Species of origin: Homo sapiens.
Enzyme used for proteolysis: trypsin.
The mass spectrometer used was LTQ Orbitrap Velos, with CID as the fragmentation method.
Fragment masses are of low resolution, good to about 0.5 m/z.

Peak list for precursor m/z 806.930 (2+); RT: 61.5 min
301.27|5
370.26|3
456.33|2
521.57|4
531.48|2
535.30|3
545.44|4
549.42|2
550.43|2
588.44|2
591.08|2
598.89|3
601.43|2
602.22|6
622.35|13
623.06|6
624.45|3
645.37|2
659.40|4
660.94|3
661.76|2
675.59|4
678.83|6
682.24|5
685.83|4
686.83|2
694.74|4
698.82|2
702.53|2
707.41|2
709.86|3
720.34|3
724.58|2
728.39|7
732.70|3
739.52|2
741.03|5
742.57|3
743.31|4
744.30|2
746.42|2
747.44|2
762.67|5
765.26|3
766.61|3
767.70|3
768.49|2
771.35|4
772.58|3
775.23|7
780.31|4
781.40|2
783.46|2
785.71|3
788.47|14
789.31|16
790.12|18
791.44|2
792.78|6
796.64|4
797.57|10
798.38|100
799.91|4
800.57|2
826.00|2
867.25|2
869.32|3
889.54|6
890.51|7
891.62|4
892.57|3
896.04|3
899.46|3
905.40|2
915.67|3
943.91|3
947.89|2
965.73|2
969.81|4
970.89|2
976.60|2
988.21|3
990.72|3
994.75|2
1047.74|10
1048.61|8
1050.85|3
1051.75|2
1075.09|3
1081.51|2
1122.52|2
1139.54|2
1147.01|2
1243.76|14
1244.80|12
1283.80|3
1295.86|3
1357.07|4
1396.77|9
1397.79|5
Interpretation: QQLPVGTTWGPFPGK (confidence 90%)
Mods: none; Calculated monoisotopic mass: 1611.8409 Da; Intensity explained: 41%; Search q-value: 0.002; Organism: Homo sapiens
Annotation: y(3)+ 301.27, b(3)+ 370.26, y(5)+ 545.44, b(5)-NH3+ 549.42, y(12)++ 622.35, b(7)-NH3+ 707.41, b(7)+ 724.58, y(7)+ 788.47, a(8)+ 797.57, precursor-H2O++ 798.38, y(8)+ 889.54, y(10)+ 1047.74, y(10)+ iso1 1048.61, y(12)+ 1243.76, y(12)+ iso1 1244.80